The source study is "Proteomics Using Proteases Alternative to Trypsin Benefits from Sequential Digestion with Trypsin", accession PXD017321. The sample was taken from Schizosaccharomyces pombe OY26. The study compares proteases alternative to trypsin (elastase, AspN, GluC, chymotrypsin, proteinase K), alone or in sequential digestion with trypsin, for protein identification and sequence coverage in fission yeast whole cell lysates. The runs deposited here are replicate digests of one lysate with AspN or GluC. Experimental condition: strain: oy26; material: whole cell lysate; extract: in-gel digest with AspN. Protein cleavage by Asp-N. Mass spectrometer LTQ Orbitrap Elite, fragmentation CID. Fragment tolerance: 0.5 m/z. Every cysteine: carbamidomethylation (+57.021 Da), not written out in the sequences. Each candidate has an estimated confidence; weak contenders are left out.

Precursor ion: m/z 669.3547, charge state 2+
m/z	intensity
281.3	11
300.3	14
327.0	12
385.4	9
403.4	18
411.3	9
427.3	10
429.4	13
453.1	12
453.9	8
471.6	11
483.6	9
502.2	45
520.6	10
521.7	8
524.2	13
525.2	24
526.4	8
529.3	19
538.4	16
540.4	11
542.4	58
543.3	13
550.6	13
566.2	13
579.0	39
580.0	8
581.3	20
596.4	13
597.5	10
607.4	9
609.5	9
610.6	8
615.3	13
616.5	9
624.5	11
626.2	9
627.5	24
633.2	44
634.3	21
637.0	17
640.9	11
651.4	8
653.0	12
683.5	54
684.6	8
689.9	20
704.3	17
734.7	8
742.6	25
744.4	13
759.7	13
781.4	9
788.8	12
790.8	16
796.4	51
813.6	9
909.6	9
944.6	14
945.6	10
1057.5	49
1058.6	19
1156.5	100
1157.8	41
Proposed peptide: DAIELLSAMLVY
Estimated confidence: very high, 99%
Competing matches: none
Formula: C61H100N12O19S
Calculated mass: 1336.6948 Da
Error: +0.0 ppm
Share of listed intensity explained: 44%
Bonds covered: 9 of 11
Species: Schizosaccharomyces pombe
Peak assignments: 281.3 y_2, 300.3 b_3, 411.3 b_4-18, 429.4 b_4, 524.2 b_5-18, 525.2 y_4, 526.4 y_4 isotope, 542.4 b_5, 543.3 b_5 isotope, 596.4 y_5, 683.5 y_6, 684.6 y_6 isotope, 742.6 b_7, 796.4 y_7, 813.6 b_8, 909.6 y_8, 944.6 b_9, 945.6 b_9 isotope, 1057.5 b_10, 1058.6 b_10 isotope, 1156.5 b_11